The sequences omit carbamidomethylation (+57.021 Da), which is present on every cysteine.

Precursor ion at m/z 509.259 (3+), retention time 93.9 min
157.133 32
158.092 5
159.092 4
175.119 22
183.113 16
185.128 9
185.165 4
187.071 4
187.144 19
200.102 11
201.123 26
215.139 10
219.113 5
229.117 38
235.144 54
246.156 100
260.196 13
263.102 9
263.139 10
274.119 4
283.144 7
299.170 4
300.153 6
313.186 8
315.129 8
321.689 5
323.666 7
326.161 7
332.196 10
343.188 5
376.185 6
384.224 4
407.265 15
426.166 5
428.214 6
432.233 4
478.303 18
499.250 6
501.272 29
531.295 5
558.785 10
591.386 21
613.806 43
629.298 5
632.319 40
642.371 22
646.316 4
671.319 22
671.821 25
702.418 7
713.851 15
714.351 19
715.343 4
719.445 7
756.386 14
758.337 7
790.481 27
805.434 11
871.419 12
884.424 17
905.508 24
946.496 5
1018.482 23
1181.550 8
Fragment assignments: 158.092: y1-NH3+, 175.119: y1+, 235.144: a2+, 246.156: y2+, 263.139: b2+, 323.666: y5++, 376.185: int FDL, 426.166: int YFD, 501.272: y8++, 558.785: y9++, 629.298: y5-NH3+, 632.319: y10++, 713.851: y11++, 714.351: y11++ isotope, 758.337: y6-NH3+, 871.419: y7-NH3+
Best match: VYFDLLEERDAR
Match probability: 0.99
Modifications: none | Formula: C68H104N18O22 | Monoisotopic mass: 1524.7573 Da | Explained intensity: 36% | Bond coverage: 7 of 11 | Protein match: 2-oxoglutarate dehydrogenase E1 component (sucA, Q5LXC7) | Residues: 871-882 | Order not shown by the fragments: L5-E7, E8-D10
Probably mixed in: LDAQIAFLK, charge 2, m/z 509.80; its peaks: 229.117: b2+, 260.196: y2+, 300.153: b3+, 407.265: y3+, 428.214: b4+, 478.303: y4+, 591.386: y5+, 719.445: y6+, 790.481: y7+, 905.508: y8+

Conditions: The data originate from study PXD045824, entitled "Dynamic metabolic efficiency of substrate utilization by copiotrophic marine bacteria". Species in the dataset: Alteromonas macleodii and Ruegeria pomeroyi DSS-3. Conditions of this sample: strain: DSS-3; material: cells; medium: acetate. Digestion: trypsin. The measurements were made on Orbitrap Fusion.